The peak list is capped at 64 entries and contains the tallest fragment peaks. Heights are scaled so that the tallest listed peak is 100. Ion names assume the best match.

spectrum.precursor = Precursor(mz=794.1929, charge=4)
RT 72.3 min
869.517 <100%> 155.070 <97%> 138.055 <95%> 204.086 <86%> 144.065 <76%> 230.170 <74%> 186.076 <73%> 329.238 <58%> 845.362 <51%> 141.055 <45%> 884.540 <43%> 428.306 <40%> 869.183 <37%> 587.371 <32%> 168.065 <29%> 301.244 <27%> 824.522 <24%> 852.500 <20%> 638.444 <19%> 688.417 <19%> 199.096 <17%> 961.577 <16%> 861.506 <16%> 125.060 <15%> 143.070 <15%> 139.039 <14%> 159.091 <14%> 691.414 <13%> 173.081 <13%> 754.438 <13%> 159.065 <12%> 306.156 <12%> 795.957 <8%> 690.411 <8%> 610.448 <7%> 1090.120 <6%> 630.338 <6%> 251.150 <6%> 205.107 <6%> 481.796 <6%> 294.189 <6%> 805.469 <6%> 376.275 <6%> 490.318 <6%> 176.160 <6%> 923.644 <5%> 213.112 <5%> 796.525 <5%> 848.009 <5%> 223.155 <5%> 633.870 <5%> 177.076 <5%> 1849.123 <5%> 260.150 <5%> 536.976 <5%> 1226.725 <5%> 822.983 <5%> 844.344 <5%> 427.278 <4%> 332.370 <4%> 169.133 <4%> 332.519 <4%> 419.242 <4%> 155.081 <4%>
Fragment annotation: 376.275 y1 +K(tmt) | 490.318 y2 +N | 587.371 y3 +P | 294.189 y3++ | 688.417 y4 +T | 884.540 y6 +PV | 1226.725 y9 +QTL | 822.983 y13++ | 329.238 b1 +(tmt)-V | 428.306 b2 +V | 638.444 b4 +PL | 824.522 b5 +W | 961.577 b6 +H | 633.870 b9++ +PAH | 690.411 b10++ +L | 754.438 b11++ +Q | 536.976 b12+++ +T | 861.506 b13++ +L | 795.957 b12-H2O++ | 852.500 b13-H2O++ | 301.244 a1 | 610.448 a4 | 796.525 a5 | 138.055 HexNAc fragment oxonium | 144.065 HexNAc fragment oxonium | 168.065 HexNAc-2H2O oxonium | 186.076 HexNAc-H2O oxonium | 204.086 HexNAc oxonium | 869.183 Y0+++ | 223.155 HL-CO internal | 251.150 HL internal | 306.156 HPA internal | 419.242 PAHL internal | 159.091 imm(W) | 230.170 whole tag | 869.517 Y0+++ iso1
Top hit: (tmt)-VVPLWHPAHLQTLPVTPNK(tmt) with O-linked sugar of composition HexNAc2Hex1 (+568.212 Da); the site is not settled, strong, 90%

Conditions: The origin of the sample is Homo sapiens. Reduction, alkylation, tryptic digestion, neuraminidase desialylation, TMT10plex labelling of wild type and GALNT1/2/3 knockout clones, Jacalin lectin weak affinity enrichment, high pH fractionation; nanoLC on Orbitrap Fusion with HCD/ETD fragmentation. Experimental condition: run type: fraction series; strain: HaCaT; material: keratinocyte cell line; extract: Jacalin lectin enriched desialylated O-glycopeptides; method: TMT10plex, Orbitrap Fusion, HCD/ETD; mixed conditions: wild type, GALNT1 knockout, GALNT2 knockout, GALNT3 knockout (three clones each); fraction: high pH fraction 8. The protein sample was treated with trypsin for digestion.